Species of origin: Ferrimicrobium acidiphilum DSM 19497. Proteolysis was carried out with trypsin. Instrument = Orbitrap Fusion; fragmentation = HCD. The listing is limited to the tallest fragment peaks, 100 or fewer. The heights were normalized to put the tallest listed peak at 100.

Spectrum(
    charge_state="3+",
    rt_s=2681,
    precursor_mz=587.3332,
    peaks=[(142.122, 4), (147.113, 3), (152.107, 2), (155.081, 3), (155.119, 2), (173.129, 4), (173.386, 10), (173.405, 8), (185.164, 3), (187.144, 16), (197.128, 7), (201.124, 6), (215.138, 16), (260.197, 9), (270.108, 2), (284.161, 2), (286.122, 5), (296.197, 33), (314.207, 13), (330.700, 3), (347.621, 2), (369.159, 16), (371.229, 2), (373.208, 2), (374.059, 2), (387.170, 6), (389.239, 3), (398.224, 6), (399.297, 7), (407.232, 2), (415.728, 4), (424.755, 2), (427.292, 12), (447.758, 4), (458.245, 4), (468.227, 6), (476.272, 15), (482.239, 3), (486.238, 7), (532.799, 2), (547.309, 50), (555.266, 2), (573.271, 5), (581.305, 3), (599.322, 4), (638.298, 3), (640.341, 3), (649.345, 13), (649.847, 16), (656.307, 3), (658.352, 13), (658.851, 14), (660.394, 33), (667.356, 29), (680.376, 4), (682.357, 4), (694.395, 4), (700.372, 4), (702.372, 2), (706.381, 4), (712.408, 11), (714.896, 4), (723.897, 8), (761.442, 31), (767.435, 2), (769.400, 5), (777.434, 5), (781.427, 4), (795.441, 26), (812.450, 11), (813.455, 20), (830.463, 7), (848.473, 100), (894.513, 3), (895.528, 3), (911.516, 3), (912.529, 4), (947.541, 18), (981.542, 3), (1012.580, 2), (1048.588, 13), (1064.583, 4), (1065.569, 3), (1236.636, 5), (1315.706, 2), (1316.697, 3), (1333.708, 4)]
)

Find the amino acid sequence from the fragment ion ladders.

At charge 3+, a precursor m/z of 587.3332 gives a neutral mass of 1758.978 Da.

y series from the C-terminal end, starting value H2O + H+ (19.018):
y1 147.113: +128.095 = K
y2 260.197: +113.084 = L/I
y3 389.239: +129.042 = E
y4 476.272: +87.033 = S
y5 547.309: +71.037 = A
y6 660.394: +113.085 = L/I
y7 761.442: +101.048 = T
y8 848.473: +87.031 = S
y9 947.541: +99.068 = V
y10 1048.588: +101.047 = T
y(n) 1333.708: +285.120 = a gap, left open
From the end of the y ladder to the whole peptide (MH+): 426.28 = a gap, left open

b fragments, read from the N-terminus, starting with one proton (1.007):
b2 215.138: +214.131 = tentatively L/I + T, order unknown
b3 314.207: +99.069 = V
b4 427.292: +113.085 = L/I
b(n) 712.408: +285.116 = a gap, left open
b(n) 813.455: +101.047 = T
b(n) 912.529: +99.074 = V

These singly charged ions give only part of the sequence: {214.131}VL{285.116}TVSTLASELK. Leu and Ile weigh the same, so both are written L.

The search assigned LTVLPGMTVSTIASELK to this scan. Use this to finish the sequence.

The gap of 214.131 is LT, calculated 214.132.
The gap of 285.116 is PGM, calculated 285.115.
The whole peptide comes to 1758.980 Da, against 1758.978 measured.

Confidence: very strong
Labelled peaks: y1 = 147.113, internal-PG = 155.081, internal-TV-CO = 173.129, a2 = 187.144, b2-H2O = 197.128, internal-TV = 201.124, b2 = 215.138, y2 = 260.197, internal-PGM = 286.122, b3-H2O = 296.197, b3 = 314.207, y6 2+ = 330.700, y3-H2O = 371.229, internal-STIA = 373.208, internal-PGMT = 387.170, y3 = 389.239, a4 = 399.297, b4 = 427.292, y4 = 476.272, internal-PGMTV = 486.238, y5 = 547.309, internal-PGMTVS = 573.271, y13-H2O 2+ = 658.352, y13-H2O 2+ M+1 = 658.851, y6 = 660.394, y13 2+ = 667.356, b7-H2O = 694.395, b7 = 712.408, y14-H2O 2+ = 714.896, y14 2+ = 723.897, y7 = 761.442, b8-H2O = 795.441, b8 = 813.455, y8-H2O = 830.463, y8 = 848.473, b9-H2O = 894.513, b9 = 912.529, y9 = 947.541, b10-H2O = 981.542, y10 = 1048.588, y13 = 1333.708